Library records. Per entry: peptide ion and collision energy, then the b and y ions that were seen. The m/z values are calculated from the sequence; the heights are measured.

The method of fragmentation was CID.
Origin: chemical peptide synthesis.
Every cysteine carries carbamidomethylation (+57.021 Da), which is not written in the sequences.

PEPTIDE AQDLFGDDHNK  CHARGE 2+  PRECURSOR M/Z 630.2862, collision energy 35
(200.103,8) <b2>
(261.156,8) <y2>
(314.638,1) <y5(2+)>
(315.130,39) <b3>
(343.149,4) <y6(2+)>
(398.215,13) <y3>
(416.683,5) <y7(2+)>
(428.214,13) <b4>
(473.225,5) <y8(2+)>
(500.212,6) <b9(2+)>
(513.242,16) <y4>
(530.738,27) <y9(2+)>
(557.233,4) <b10(2+)>
(575.282,13) <b5>
(594.768,9) <y10(2+)>
(632.304,1) <b6>
(685.290,87) <y6>
(747.331,7) <b7>
(832.358,100) <y7>
(862.358,6) <b8>
(945.442,32) <y8>
(999.417,17) <b9>
(1060.469,60) <y9>
(1113.460,8) <b10>
(1188.528,1) <y10>

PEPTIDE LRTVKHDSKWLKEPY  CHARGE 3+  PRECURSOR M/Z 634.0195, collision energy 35
(182.081,1) <y1>
(186.124,1) <b3(2+)>
(270.192,1) <b2>
(279.134,33) <y2>
(325.181,1) <y5(2+)>
(368.235,1) <b6(2+)>
(371.240,2) <b3>
(408.177,3) <y3>
(418.221,1) <y6(2+)>
(425.748,10) <b7(2+)>
(469.264,5) <b8(2+)>
(470.309,2) <b4>
(482.269,4) <y7(2+)>
(525.785,17) <y8(2+)>
(533.312,16) <b9(2+)>
(536.271,6) <y4>
(583.298,6) <y9(2+)>
(598.404,18) <b5>
(626.352,3) <b10(2+)>
(649.356,3) <y5>
(651.828,10) <y10(2+)>
(682.893,15) <b11(2+)>
(715.875,1) <y11(2+)>
(735.462,4) <b6>
(746.941,40) <b12(2+)>
(765.409,1) <y12(2+)>
(811.462,100) <b13(2+)>
(815.933,2) <y13(2+)>
(835.435,9) <y6>
(850.489,20) <b7>
(859.989,4) <b14(2+)>
(937.521,1) <b8>
(963.530,2) <y7>
(1050.562,5) <y8>
(1065.616,2) <b9>
(1165.589,2) <y9>
(1251.696,1) <b10>
(1302.648,1) <y10>
(1364.780,1) <b11>
(1492.875,1) <b12>

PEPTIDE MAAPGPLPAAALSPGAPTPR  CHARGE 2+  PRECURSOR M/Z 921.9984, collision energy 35
(272.172,1) <y2>
(371.175,1) <b4>
(373.219,1) <y3>
(428.196,1) <b5>
(470.272,2) <y4>
(519.291,1) <y11(2+)>
(525.249,1) <b6>
(541.309,1) <y5>
(598.331,1) <y6>
(603.336,1) <y13(2+)>
(638.333,3) <b7>
(659.878,1) <y14(2+)>
(695.383,7) <y7>
(708.404,2) <y15(2+)>
(735.386,1) <b8>
(782.416,5) <y8>
(785.441,100) <y17(2+)>
(806.423,2) <b9>
(820.960,14) <y18(2+)>
(856.478,1) <y19(2+)>
(877.460,2) <b10>
(895.500,3) <y9>
(948.497,2) <b11>
(966.537,2) <y10>
(1037.574,2) <y11>
(1061.581,2) <b12>
(1108.611,1) <y12>
(1148.613,4) <b13>
(1205.664,10) <y13>
(1245.666,1) <b14>
(1302.688,1) <b15>
(1318.748,1) <y14>
(1373.725,2) <b16>
(1415.801,2) <y15>
(1470.777,1) <b17>
(1472.822,1) <y16>
(1569.875,1) <y17>
(1571.825,1) <b18>
(1640.912,1) <y18>
(1668.878,1) <b19>

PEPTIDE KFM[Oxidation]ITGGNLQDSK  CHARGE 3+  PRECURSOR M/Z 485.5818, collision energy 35
(147.113,3) <y1>
(175.090,6) <y3(2+)>
(212.107,1) <b3(2+)>
(234.145,7) <y2>
(239.119,4) <y4(2+)>
(276.171,2) <b2>
(295.661,15) <y5(2+)>
(319.173,52) <b5(2+)>
(347.683,5) <b6(2+)>
(349.172,16) <y3>
(352.682,10) <y6(2+)>
(376.194,11) <b7(2+)>
(381.193,7) <y7(2+)>
(409.704,26) <y8(2+)>
(423.206,6) <b3>
(433.215,23) <b8(2+)>
(460.228,20) <y9(2+)>
(477.230,100) <y4>
(489.758,3) <b9(2+)>
(516.770,5) <y10(2+)>
(536.290,19) <b4>
(553.787,15) <b10(2+)>
(590.287,17) <y11(2+)>
(590.314,17) <y5>
(611.300,11) <b11(2+)>
(637.338,16) <b5>
(654.816,9) <b12(2+)>
(663.822,5) <y12(2+)>
(694.359,7) <b6>
(704.357,6) <y6>
(751.381,6) <b7>
(761.379,2) <y7>
(818.400,15) <y8>
(865.424,15) <b8>
(919.448,1) <y9>
(978.508,1) <b9>
(1032.532,1) <y10>

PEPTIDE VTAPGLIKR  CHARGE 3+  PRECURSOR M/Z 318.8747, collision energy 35
(152.111,1) <y2(2+)>
(175.119,4) <y1>
(201.123,20) <b2>
(265.195,1) <y4(2+)>
(272.160,2) <b3>
(293.705,2) <y5(2+)>
(303.214,5) <y2>
(342.232,18) <y6(2+)>
(369.213,1) <b4>
(377.750,100) <y7(2+)>
(390.753,1) <b8(2+)>
(416.298,1) <y3>
(426.235,1) <b5>
(428.274,71) <y8(2+)>
(529.382,1) <y4>
(539.319,1) <b6>
(586.404,1) <y5>
(683.456,1) <y6>

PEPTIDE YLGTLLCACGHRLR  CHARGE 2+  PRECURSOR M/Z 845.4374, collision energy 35
(277.155,27) <b2>
(288.203,28) <y2>
(334.176,17) <b3>
(435.224,36) <b4>
(435.230,36) <y7(2+)>
(444.304,17) <y3>
(515.245,24) <y8(2+)>
(548.308,20) <b5>
(571.787,24) <y9(2+)>
(581.363,42) <y4>
(628.329,42) <y10(2+)>
(638.385,50) <y5>
(661.392,26) <b6>
(678.853,43) <y11(2+)>
(701.840,60) <b12(2+)>
(707.364,100) <y12(2+)>
(758.382,49) <b13(2+)>
(763.906,51) <y13(2+)>
(798.415,47) <y6>
(821.423,11) <b7>
(869.452,27) <y7>
(892.460,15) <b8>
(1029.483,39) <y8>
(1052.490,14) <b9>
(1109.512,14) <b10>
(1142.567,16) <y9>
(1246.571,47) <b11>
(1255.651,6) <y10>
(1356.699,1) <y11>
(1402.672,61) <b12>
(1413.720,58) <y12>
(1515.756,90) <b13>
(1526.804,6) <y13>

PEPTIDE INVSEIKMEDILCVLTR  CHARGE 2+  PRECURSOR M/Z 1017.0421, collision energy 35
(327.203,2) <b3>
(389.251,6) <y3>
(414.235,2) <b4>
(458.252,1) <b8(2+)>
(488.319,7) <y4>
(495.276,1) <y8(2+)>
(543.277,14) <b5>
(559.797,1) <y9(2+)>
(580.287,2) <b10(2+)>
(625.318,1) <y10(2+)>
(648.350,28) <y5>
(656.361,14) <b6>
(689.365,7) <y11(2+)>
(693.371,1) <b12(2+)>
(745.907,6) <y12(2+)>
(761.434,28) <y6>
(773.386,12) <b13(2+)>
(784.456,5) <b7>
(810.428,4) <y13(2+)>
(822.920,3) <b14(2+)>
(853.944,51) <y14(2+)>
(874.518,52) <y7>
(879.462,8) <b15(2+)>
(903.479,20) <y15(2+)>
(915.497,33) <b8>
(989.545,79) <y8>
(1044.539,13) <b9>
(1118.587,55) <y9>
(1159.566,34) <b10>
(1249.628,100) <y10>
(1272.650,14) <b11>
(1377.723,65) <y11>
(1385.734,9) <b12>
(1490.807,29) <y12>
(1545.765,4) <b13>
(1619.849,5) <y13>
(1644.833,4) <b14>
(1706.882,6) <y14>
(1757.918,4) <b15>
(1805.950,1) <y15>
(1858.965,2) <b16>
(1919.993,1) <y16>

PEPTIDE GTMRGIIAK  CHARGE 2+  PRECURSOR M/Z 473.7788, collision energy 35
(147.113,15) <y1>
(159.076,1) <b2>
(218.150,31) <y2>
(223.613,1) <b4(2+)>
(251.173,1) <y5(2+)>
(252.123,1) <b5(2+)>
(290.117,1) <b3>
(308.665,1) <b6(2+)>
(329.224,1) <y6(2+)>
(331.234,13) <y3>
(365.207,1) <b7(2+)>
(394.744,5) <y7(2+)>
(400.726,2) <b8(2+)>
(444.318,2) <y4>
(445.268,6) <y8(2+)>
(446.218,8) <b4>
(501.340,6) <y5>
(503.239,1) <b5>
(616.324,30) <b6>
(657.441,2) <y6>
(729.408,89) <b7>
(788.481,3) <y7>
(800.445,100) <b8>
(889.529,1) <y8>

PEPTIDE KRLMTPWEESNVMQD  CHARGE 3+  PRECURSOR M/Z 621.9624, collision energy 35
(262.103,9) <y2>
(265.168,1) <b4(2+)>
(285.203,1) <b2>
(315.691,1) <b5(2+)>
(364.218,1) <b6(2+)>
(393.144,6) <y3>
(398.287,1) <b3>
(457.257,3) <b7(2+)>
(492.212,4) <y4>
(521.779,5) <b8(2+)>
(529.328,6) <b4>
(629.816,2) <b10(2+)>
(630.376,2) <b5>
(686.838,9) <b11(2+)>
(693.287,47) <y6>
(727.428,3) <b6>
(736.372,100) <b12(2+)>
(801.892,96) <b13(2+)>
(822.330,3) <y7>
(865.921,74) <b14(2+)>
(868.393,9) <y14(2+)>
(913.508,2) <b7>
(951.372,2) <y8>
(1042.550,1) <b8>
(1234.505,1) <y10>

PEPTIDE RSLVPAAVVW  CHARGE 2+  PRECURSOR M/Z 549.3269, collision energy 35
(205.097,22) <y1>
(244.140,1) <b2>
(277.176,1) <b5(2+)>
(304.166,26) <y2>
(312.695,1) <b6(2+)>
(348.214,3) <b7(2+)>
(357.224,1) <b3>
(397.748,36) <b8(2+)>
(403.234,3) <y3>
(447.282,100) <b9(2+)>
(456.293,17) <b4>
(474.271,1) <y4>
(545.308,1) <y5>
(553.346,1) <b5>
(624.383,1) <b6>
(642.361,15) <y6>
(695.420,10) <b7>
(741.429,1) <y7>
(794.488,57) <b8>
(854.513,1) <y8>
(893.557,56) <b9>
(941.545,1) <y9>

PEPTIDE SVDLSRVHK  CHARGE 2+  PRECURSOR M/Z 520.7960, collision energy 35
(147.113,2) <y1>
(187.108,17) <b2>
(270.174,1) <y4(2+)>
(284.172,10) <y2>
(302.135,36) <b3>
(313.690,1) <y5(2+)>
(329.680,1) <b6(2+)>
(370.232,31) <y6(2+)>
(379.214,1) <b7(2+)>
(383.240,6) <y3>
(415.219,3) <b4>
(427.746,52) <y7(2+)>
(447.743,54) <b8(2+)>
(477.280,10) <y8(2+)>
(539.341,9) <y4>
(626.373,40) <y5>
(658.352,17) <b6>
(739.457,21) <y6>
(757.420,48) <b7>
(854.484,60) <y7>
(894.479,100) <b8>
(953.553,1) <y8>

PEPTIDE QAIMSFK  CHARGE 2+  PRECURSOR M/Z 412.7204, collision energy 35
(147.113,2) <y1>
(200.103,15) <b2>
(256.630,1) <y4(2+)>
(294.181,17) <y2>
(313.173,15) <y5(2+)>
(313.187,15) <b3>
(381.213,100) <y3>
(444.228,1) <b4>
(512.254,51) <y4>
(531.260,1) <b5>
(625.338,14) <y5>
(678.328,1) <b6>
(696.375,1) <y6>